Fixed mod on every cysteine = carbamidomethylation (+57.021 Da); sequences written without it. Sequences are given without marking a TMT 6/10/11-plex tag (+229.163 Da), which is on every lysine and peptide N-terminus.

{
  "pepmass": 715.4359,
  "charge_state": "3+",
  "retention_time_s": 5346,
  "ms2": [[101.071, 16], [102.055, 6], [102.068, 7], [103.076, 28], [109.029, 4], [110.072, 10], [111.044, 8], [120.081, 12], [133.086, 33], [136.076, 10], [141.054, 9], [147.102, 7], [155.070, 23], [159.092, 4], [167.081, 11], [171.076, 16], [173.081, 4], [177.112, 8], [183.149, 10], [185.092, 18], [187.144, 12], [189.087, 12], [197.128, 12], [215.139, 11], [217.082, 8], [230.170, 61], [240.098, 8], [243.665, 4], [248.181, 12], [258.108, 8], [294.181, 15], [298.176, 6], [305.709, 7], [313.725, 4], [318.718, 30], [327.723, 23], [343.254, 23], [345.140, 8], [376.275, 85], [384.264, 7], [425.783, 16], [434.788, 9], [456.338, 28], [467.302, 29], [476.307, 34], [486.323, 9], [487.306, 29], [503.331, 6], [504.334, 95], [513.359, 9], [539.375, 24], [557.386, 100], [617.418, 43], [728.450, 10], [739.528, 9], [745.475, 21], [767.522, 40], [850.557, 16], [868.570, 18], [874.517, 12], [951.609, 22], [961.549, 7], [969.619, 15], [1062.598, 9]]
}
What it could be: {"LLTPITTLTSEQIQK": "confident"}
Mods: only the fixed ones
Theoretical neutral mass: 2143.2870 Da
Precursor mass error: -0.5 ppm
Cleavages seen: 13 of 14
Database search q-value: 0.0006
Protein match: Collagen alpha-3(VI) chain (COL6A3, P12111)
Protein positions: 1404-1418
Precursor neutral mass: 2143.286 Da
Stretches of unproven order: P4-I5
Interpreted peaks: 101.071 [Q immonium]; 102.055 [E immonium]; 171.076 [int(TS-H2O)]; 187.144 [int(LT-CO)]; 189.087 [int(TS)]; 197.128 [int(LT-H2O)]; 215.139 [int(LT)]; 217.082 [int(SE)]; 230.170 [cleaved tag]; 240.098 [int(EQ-H2O)]; 258.108 [int(EQ)]; 343.254 [b1+]; 345.140 [int(SEQ)]; 376.275 [y1+]; 456.338 [b2+]; 486.323 [y2-H2O+]; 487.306 [y2-NH3+]; 504.334 [y2+]; 539.375 [b3-H2O+]; 557.386 [b3+]; 617.418 [y3+]; 728.450 [y4-NH3+]; 739.528 [a5+]; 745.475 [y4+]; 767.522 [b5+]; 850.557 [b6-H2O+]; 868.570 [b6+]; 874.517 [y5+]; 951.609 [b7-H2O+]; 961.549 [y6+]; 969.619 [b7+]; 1062.598 [y7+]

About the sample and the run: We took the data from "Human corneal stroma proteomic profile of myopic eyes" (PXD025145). Organism(s): Homo sapiens. The sample: run type: fraction series; material: corneal stroma tissue (surgical lenticule); clinical group: myopia; tmt channels: low myopia (3 pools) and high myopia (3 pools); fraction: fraction 14. The protein sample was treated with trypsin for digestion. The spectra come from Q Exactive, and fragmentation was by HCD.